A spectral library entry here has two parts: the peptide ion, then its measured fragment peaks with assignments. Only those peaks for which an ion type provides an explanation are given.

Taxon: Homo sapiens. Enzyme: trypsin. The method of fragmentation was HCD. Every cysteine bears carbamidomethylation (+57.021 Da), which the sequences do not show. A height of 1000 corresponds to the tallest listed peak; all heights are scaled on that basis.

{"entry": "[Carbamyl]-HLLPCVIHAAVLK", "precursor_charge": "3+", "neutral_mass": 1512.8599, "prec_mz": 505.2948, "mz": [110.072, 129.103, 130.086, 133.043, 147.113, 153.077, 181.072, 260.198, 294.156, 357.158, 379.208, 501.340, 554.316, 638.399, 678.336], "intensity": [1000, 869, 494, 142, 584, 479, 422, 182, 352, 129, 143, 136, 172, 253, 131], "label": ["imm(H)", "y1-H2O", "y1-NH3", "imm(C(cam))", "y1", "a1", "b1", "y2", "b2", "int(PCV)", "int(HAAV)", "y5", "y10^2", "y6", "int(PCVIHA)"]}
Certainty: high, 99%